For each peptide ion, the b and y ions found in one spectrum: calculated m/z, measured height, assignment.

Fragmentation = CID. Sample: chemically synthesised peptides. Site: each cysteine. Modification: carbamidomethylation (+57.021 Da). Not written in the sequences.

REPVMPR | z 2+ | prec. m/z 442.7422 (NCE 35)
175.119; 3044 (y1)
272.172; 1521 (y2)
286.151; 3892 (b2)
300.170; 759 (y5++)
307.160; 235 (b5++)
364.692; 646 (y6++)
383.204; 335 (b3)
403.212; 1255 (y3)
482.272; 1263 (b4)
502.281; 301 (y4)
599.333; 10000 (y5)
613.313; 8018 (b5)
710.365; 4873 (b6)
728.376; 4531 (y6)

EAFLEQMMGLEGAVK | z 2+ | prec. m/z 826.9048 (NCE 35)
246.181; 297 (y2)
317.218; 388 (y3)
348.155; 665 (b3)
374.240; 2236 (y4)
461.239; 564 (b4)
468.238; 20 (y9++)
503.282; 3386 (y5)
590.282; 1427 (b5)
596.789; 236 (y11++)
616.366; 1560 (y6)
653.331; 526 (y12++)
673.388; 10000 (y7)
718.341; 1608 (b6)
726.865; 3613 (y13++)
762.383; 128 (y14++)
804.428; 7378 (y8)
849.381; 2388 (b7)
935.469; 5747 (y9)
980.422; 3923 (b8)
1037.443; 883 (b9)
1063.527; 7344 (y10)
1150.527; 2737 (b10)
1192.570; 5815 (y11)
1279.570; 2157 (b11)
1305.654; 2161 (y12)
1336.591; 564 (b12)
1407.628; 1207 (b13)
1452.723; 374 (y13)
1506.697; 2437 (b14)

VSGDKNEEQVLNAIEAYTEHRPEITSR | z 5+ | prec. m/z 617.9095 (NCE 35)
175.119; 77 (y1)
187.108; 488 (b2)
244.129; 301 (b3)
262.151; 127 (y2)
301.151; 119 (b6++)
303.166; 38 (y5++)
332.518; 114 (y8+++)
351.693; 160 (y6++)
359.156; 381 (b4)
363.199; 84 (y3)
409.214; 257 (y10+++)
429.743; 201 (y7++)
430.193; 785 (b8++)
463.569; 241 (y11+++)
476.283; 531 (y4)
487.248; 1068 (y12+++)
487.251; 1068 (b5)
494.223; 1714 (b9++)
498.273; 629 (y8++)
530.262; 734 (y13+++)
543.757; 1981 (b10++)
567.957; 1654 (y14+++)
591.636; 1929 (y15+++)
600.299; 3936 (b11++)
601.294; 1588 (b6)
613.318; 74 (y10++)
629.650; 2397 (y16+++)
657.320; 562 (b12++)
667.345; 10000 (y17+++)
692.839; 401 (b13++)
694.849; 1360 (y11++)
700.367; 6284 (y18+++)
702.378; 468 (y6)
730.337; 1459 (b7)
730.368; 1459 (y12++)
743.054; 7559 (y19+++)
743.354; 7559 (b20+++)
794.889; 2935 (y13++)
795.387; 2935 (b21+++)
813.902; 829 (b15++)
827.738; 384 (b22+++)
849.421; 615 (b16++)
851.431; 1345 (y14++)
858.479; 293 (y7)
859.379; 651 (b8)
867.096; 458 (y22+++)
886.950; 197 (y15++)
908.447; 381 (b24+++)
909.795; 259 (y23+++)
942.130; 72 (b25+++)
943.971; 1037 (y16++)
948.137; 105 (y24+++)
981.476; 192 (b18++)
987.438; 750 (b9)
995.538; 140 (y8)
1000.513; 200 (y17++)
1086.506; 84 (b10)
1114.527; 42 (b20++)
1178.598; 17 (y20++)
1192.578; 56 (b21++)
1243.120; 15 (y21++)

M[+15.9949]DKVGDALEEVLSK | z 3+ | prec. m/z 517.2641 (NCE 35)
147.113; 54 (y1)
174.118; 12 (y3++)
223.652; 31 (y4++)
234.145; 1613 (y2)
263.070; 132 (b2)
274.131; 48 (b5++)
288.174; 105 (y5++)
331.644; 222 (b6++)
347.229; 1165 (y3)
352.695; 859 (y6++)
367.163; 1847 (b7++)
391.165; 340 (b3)
423.705; 5054 (b8++)
444.755; 325 (y8++)
446.297; 1357 (y4)
488.226; 2474 (b9++)
490.233; 1611 (b4)
502.269; 458 (y9++)
530.780; 66 (y10++)
547.254; 80 (b5)
552.747; 1000 (b10++)
575.340; 3611 (y5)
580.314; 140 (y11++)
602.282; 1594 (b11++)
644.361; 592 (y12++)
658.824; 1930 (b12++)
662.281; 920 (b6)
701.875; 338 (y13++)
702.340; 1136 (b13++)
704.383; 10000 (y6)
733.319; 4258 (b7)
817.467; 900 (y7)
846.403; 1236 (b8)
888.504; 233 (y8)
975.445; 100 (b9)
1003.531; 14 (y9)
1060.552; 12 (y10)
1104.488; 53 (b10)
1203.556; 30 (b11)

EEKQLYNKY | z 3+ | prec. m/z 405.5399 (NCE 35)
182.081; 4082 (y1)
194.097; 53 (b3++)
212.613; 156 (y3++)
258.127; 240 (b4++)
259.092; 108 (b2)
294.145; 2399 (y4++)
310.176; 568 (y2)
314.669; 1935 (b5++)
350.687; 1050 (y5++)
387.187; 8931 (b3)
396.200; 10000 (b6++)
414.716; 80 (y6++)
424.219; 6504 (y3)
453.222; 118 (b7++)
478.764; 611 (y7++)
515.246; 118 (b4)
517.269; 1055 (b8++)
543.285; 585 (y8++)
587.282; 6152 (y4)
628.330; 5054 (b5)
700.366; 253 (y5)
791.393; 16 (b6)
905.436; 28 (b7)

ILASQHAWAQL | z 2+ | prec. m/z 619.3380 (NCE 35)
227.175; 600 (b2)
260.160; 714 (y2)
298.213; 273 (b3)
331.198; 2120 (y3)
385.245; 85 (b4)
427.219; 21 (y7++)
454.243; 171 (b8++)
489.761; 545 (b9++)
506.254; 696 (y9++)
513.303; 148 (b5)
517.277; 490 (y4)
553.791; 10000 (b10++)
562.796; 394 (y10++)
588.314; 268 (y5)
650.362; 279 (b6)
721.399; 663 (b7)
725.373; 280 (y6)
853.432; 169 (y7)
907.478; 5674 (b8)
940.464; 650 (y8)
978.516; 2769 (b9)
1011.501; 1741 (y9)
1106.574; 266 (b10)
1124.585; 44 (y10)

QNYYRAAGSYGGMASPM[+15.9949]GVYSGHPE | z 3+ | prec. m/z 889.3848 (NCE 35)
263.616; 100 (y5++)
345.148; 274 (y6++)
363.172; 173 (b5++)
382.172; 1250 (y3)
406.172; 320 (b3)
423.193; 228 (y8++)
434.209; 671 (b7++)
439.194; 2522 (y4)
462.720; 54 (b8++)
496.711; 1892 (y9++)
506.236; 5771 (b9++)
526.226; 2223 (y5)
545.237; 3442 (y10++)
569.235; 616 (b4)
588.753; 2072 (y11++)
616.278; 914 (b11++)
624.272; 1578 (y12++)
644.789; 1554 (b12++)
689.289; 5229 (y6)
710.309; 2676 (b13++)
718.303; 5459 (y14++)
725.337; 3840 (b5)
745.828; 4150 (b14++)
788.357; 10000 (y7)
789.344; 7744 (b15++)
796.374; 1354 (b6)
828.345; 1921 (y16++)
845.379; 5669 (y8)
867.411; 3186 (b7)
900.372; 1061 (y18++)
911.388; 1665 (b17++)
924.432; 516 (b8)
935.890; 352 (y19++)
989.433; 3479 (b19++)
992.414; 1084 (y9)
1011.464; 812 (b9)
1049.459; 1082 (y21++)
1089.467; 5532 (y10)
1142.991; 735 (b22++)
1174.528; 1476 (b10)
1176.499; 3464 (y11)
1211.521; 1976 (b23++)
1212.523; 3438 (y23++)
1231.549; 1936 (b11)
1247.536; 836 (y12)
1269.544; 1202 (y24++)
1288.571; 637 (b12)
1378.577; 211 (y13)
1419.611; 819 (b13)
1435.598; 541 (y14)
1490.648; 663 (b14)
1492.620; 727 (y15)
1577.680; 989 (b15)

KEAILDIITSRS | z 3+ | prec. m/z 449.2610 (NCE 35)
165.095; 5 (b3++)
175.095; 111 (y3++)
221.637; 7 (b4++)
225.619; 1177 (y4++)
258.145; 80 (b2)
262.151; 869 (y2)
278.179; 45 (b5++)
282.161; 4800 (y5++)
329.182; 123 (b3)
335.692; 429 (b6++)
338.703; 1049 (y6++)
349.183; 4683 (y3)
392.234; 5137 (b7++)
396.217; 403 (y7++)
442.266; 735 (b4)
450.231; 10 (y4)
499.300; 3865 (b9++)
542.816; 513 (b10++)
544.819; 23 (y10++)
555.350; 646 (b5)
563.315; 4976 (y5)
609.340; 52 (y11++)
620.867; 6191 (b11++)
670.377; 5049 (b6)
676.399; 129 (y6)
783.461; 10000 (b7)
791.426; 61 (y7)
896.545; 555 (b8)
904.510; 2 (y8)